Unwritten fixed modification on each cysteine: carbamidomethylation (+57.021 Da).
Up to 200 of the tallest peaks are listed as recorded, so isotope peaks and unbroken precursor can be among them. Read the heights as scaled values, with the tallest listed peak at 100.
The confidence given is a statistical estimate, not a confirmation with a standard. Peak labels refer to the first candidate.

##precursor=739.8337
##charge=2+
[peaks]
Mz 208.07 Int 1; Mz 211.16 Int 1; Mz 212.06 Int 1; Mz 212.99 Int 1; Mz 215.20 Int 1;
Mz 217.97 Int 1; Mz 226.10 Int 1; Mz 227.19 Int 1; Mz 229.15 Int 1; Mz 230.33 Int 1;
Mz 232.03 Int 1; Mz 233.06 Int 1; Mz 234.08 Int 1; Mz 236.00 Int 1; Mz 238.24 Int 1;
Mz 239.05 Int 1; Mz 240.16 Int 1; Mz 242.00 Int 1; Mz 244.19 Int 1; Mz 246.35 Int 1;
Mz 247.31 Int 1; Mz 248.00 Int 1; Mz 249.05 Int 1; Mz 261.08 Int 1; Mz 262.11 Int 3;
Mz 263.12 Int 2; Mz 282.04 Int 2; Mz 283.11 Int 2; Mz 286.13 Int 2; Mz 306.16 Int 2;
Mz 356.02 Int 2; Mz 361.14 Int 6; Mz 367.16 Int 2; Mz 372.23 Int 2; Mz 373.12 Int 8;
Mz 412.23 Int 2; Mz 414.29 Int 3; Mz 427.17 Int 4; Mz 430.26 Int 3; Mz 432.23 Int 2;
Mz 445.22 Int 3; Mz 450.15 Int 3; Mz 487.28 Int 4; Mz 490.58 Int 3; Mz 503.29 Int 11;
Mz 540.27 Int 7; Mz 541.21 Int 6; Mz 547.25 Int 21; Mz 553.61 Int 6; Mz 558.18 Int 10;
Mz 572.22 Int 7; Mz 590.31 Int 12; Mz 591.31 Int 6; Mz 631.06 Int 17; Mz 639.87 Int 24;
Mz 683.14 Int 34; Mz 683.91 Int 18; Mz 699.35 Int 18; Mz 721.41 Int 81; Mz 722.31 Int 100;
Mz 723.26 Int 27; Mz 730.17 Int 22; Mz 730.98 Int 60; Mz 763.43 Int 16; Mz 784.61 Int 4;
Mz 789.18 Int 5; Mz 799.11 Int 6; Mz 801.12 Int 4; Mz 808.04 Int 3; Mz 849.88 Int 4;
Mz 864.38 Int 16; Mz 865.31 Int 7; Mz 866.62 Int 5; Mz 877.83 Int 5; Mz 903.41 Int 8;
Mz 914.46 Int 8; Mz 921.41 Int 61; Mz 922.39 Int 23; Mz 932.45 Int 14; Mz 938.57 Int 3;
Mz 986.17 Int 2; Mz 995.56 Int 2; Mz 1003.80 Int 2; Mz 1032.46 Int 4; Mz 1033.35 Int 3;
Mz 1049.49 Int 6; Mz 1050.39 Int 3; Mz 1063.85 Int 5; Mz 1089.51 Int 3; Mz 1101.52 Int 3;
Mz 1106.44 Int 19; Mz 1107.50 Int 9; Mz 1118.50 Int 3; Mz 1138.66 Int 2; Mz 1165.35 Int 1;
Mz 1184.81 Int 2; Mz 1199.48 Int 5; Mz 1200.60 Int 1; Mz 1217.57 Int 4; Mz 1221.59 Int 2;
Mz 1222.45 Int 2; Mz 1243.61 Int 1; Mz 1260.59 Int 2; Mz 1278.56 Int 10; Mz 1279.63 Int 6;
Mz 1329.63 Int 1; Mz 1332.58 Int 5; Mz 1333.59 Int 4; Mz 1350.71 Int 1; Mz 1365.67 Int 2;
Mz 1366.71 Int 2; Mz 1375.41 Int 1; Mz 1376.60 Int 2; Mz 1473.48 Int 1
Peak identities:
262.11	y2 +DK
361.14	y3 +V
547.25	y5 +GE
763.43	y7 +TD
864.38	y8 +T
921.41	y9 +G
1049.49	y10 +Q
1106.44	y11 +G
1221.59	y12 +D
1278.56	y13 +G
639.87	y13++
1365.67	y14 +S
683.14	y14++
373.12	b4
430.26	b5 +G
558.18	b6 +Q
932.45	b10
1118.50	b12 +GE
1217.57	b13 +V
1332.58	b14 +D
903.41	y9-H2O
1032.46	y10-NH3
1089.51	y11-NH3
631.06	y13-H2O++
412.23	b5-H2O
540.27	b6-H2O
699.35	b8-NH3
914.46	b10-H2O
1199.48	b13-H2O
730.98	prec-H2O++
865.31	y8 iso1
922.39	y9 iso1
1033.35	y10-NH3 iso1
1050.39	y10 iso1
1107.50	y11 iso1
1200.60	b13-H2O iso1
1222.45	y12 iso1
1279.63	y13 iso1
1333.59	b14 iso1
1366.71	y14 iso1
Hits:
* ISGDGQGTTDGEVDK, 99%
Precursor error: -0.3 ppm | Backbone bonds with an ion: 12 of 14 | Measured neutral mass: 1477.653 Da | Stretches of unproven order: T9-D10, G11-E12

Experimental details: The biological material was derived from Arabidopsis thaliana. The protease used was trypsin. Spectrometer: LTQ Orbitrap Velos. Low-resolution MS/MS; allow 0.5 m/z on fragment masses.